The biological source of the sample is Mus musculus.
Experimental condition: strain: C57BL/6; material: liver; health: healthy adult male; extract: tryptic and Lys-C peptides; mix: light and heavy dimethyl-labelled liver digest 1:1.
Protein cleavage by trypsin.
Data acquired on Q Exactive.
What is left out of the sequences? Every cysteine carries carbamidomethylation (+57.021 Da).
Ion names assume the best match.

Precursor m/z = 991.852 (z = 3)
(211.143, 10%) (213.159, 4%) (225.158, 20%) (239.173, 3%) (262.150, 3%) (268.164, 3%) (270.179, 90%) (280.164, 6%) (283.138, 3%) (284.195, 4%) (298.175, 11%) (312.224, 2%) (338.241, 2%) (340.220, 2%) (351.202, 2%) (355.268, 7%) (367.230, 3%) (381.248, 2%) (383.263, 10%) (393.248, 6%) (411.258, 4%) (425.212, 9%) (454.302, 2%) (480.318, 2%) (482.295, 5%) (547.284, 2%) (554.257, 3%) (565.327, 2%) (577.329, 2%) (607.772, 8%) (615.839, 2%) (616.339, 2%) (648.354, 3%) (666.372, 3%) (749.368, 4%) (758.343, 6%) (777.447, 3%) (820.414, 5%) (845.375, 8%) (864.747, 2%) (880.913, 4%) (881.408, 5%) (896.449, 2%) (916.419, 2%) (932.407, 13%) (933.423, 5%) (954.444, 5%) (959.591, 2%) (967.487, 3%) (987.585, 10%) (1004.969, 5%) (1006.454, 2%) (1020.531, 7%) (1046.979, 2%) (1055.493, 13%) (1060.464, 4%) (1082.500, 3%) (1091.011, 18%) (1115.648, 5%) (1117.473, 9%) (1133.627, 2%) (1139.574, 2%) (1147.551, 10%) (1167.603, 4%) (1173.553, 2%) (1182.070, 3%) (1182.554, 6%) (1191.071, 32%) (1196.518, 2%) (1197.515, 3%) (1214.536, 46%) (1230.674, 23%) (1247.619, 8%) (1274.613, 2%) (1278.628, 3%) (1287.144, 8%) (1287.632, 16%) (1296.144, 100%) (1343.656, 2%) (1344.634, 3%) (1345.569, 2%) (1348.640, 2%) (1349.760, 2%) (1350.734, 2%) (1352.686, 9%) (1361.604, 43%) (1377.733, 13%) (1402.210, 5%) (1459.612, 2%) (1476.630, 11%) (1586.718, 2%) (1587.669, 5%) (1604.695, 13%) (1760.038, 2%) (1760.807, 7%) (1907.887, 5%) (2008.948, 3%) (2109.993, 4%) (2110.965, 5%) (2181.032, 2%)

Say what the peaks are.
262.15: y2, 425.21: y3, 554.26: y4, 758.34: y6, 845.38: y7, 932.41: y8, 1060.46: y9, 1117.47: y10, 1214.54: y11, 607.77: y11++, 1361.60: y12, 1476.63: y13, 1604.70: y14, 1760.81: y15, 880.91: y15++, 1907.89: y16, 954.44: y16++, 2008.95: y17, 1004.97: y17++, 2109.99: y18, 1055.49: y18++, 2181.03: y19, 1091.01: y19++, 1147.55: y20++, 1191.07: y21++, 1247.62: y22++, 1296.14: y23++, 1352.69: y24++, 1402.21: y25++, 270.18: b3, 383.26: b4, 480.32: b5, 1196.52: y11-H2O, 1197.52: y11-NH3, 1459.61: y13-NH3, 1587.67: y14-NH3, 1046.98: y18-NH3++, 1082.50: y19-NH3++, 1182.07: y21-H2O++, 1182.55: y21-NH3++, 1287.14: y23-H2O++, 1287.63: y23-NH3++, 355.27: a4, 211.14: internal LP, 213.16: internal VL, 280.16: internal PIS-H2O, 283.14: internal PGQ, 298.18: internal PIS, 312.22: internal VVL, 411.26: internal LPIS, 482.30: internal PISLA, 547.28: internal FK[+28.0313]QD, 881.41: y15++ iso1

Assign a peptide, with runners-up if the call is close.
* AVVLPISLATTFK[+28.0313]QDFPGQSSGFEYSR, probable

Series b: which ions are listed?
b3, b4 and b5.